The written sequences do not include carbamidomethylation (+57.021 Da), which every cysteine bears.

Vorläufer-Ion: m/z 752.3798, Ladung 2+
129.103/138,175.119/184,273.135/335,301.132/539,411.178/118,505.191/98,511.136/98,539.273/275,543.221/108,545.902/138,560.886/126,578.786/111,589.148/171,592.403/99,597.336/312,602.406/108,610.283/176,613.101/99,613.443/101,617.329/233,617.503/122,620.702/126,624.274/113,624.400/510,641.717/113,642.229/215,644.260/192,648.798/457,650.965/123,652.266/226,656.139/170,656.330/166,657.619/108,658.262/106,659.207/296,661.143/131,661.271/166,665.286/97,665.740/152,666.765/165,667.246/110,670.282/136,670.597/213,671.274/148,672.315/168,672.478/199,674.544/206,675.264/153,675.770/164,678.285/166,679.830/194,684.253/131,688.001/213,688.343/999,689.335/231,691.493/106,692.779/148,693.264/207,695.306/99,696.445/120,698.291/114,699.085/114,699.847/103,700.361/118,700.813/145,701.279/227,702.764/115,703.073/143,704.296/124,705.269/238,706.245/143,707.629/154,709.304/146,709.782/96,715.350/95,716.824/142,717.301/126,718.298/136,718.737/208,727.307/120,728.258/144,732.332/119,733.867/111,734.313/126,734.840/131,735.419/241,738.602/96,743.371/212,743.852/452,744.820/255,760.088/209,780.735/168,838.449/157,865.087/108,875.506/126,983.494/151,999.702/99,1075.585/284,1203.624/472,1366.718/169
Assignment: HYQAETGDKVTVR
How sure: confident, 99%
Modified residues: none
Backbone bonds with an ion: 6 of 12
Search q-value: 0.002
Precursor neutral mass: 1502.745 Da
Order taken from the database: A4-E5, T6-D8, K9-V12
Fragment matches: 301.132 (b2); 1203.624 (y11); 273.135 (a2); 1075.585 (y10); 743.371 (parent-H2O(2+)); 175.119 (y1); 1366.718 (y12); 656.330 (b12-H2O(2+)); 875.506 (y8); 411.178 (b3-H2O); 602.406 (y5)

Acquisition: Digestion of the proteins employed trypsin. The spectra come from LTQ Orbitrap Elite, and fragmentation was by HCD.